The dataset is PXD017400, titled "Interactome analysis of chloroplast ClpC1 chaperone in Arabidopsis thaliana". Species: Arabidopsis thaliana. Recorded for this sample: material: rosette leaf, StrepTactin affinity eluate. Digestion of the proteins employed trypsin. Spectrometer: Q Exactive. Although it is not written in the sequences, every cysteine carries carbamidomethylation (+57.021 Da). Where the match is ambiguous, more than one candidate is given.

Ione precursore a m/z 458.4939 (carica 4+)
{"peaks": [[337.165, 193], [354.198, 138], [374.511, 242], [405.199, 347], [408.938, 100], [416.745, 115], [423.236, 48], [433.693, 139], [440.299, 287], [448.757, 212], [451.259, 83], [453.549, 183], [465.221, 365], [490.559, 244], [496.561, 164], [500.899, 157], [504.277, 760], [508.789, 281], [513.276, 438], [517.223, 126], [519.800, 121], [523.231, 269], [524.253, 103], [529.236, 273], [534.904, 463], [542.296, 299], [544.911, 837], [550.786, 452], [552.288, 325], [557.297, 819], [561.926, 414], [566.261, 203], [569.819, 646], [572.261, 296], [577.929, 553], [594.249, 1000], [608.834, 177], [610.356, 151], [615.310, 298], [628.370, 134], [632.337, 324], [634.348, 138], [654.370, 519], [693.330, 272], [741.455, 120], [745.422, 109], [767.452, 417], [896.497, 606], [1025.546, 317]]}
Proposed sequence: HQAQEVLEELDVHKR
Assignment confidence: 0.99
Modifications: none | Mass error: +4.4 ppm | Share of listed intensity explained: 31% | Cleavages seen: 7 of 14 | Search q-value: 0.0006 | Order not fixed by the main ion series: H1-A3, E5-V6, D11-R15
Identified fragments: y8-18(2+) (504.28) | y9(2+) (569.82) | y7 (896.50) | y5 (654.37) | y8(2+) (513.28) | y6 (767.45) | b4 (465.22) | y8 (1025.55) | b6 (693.33) | y7(2+) (448.76) | b3 (337.17)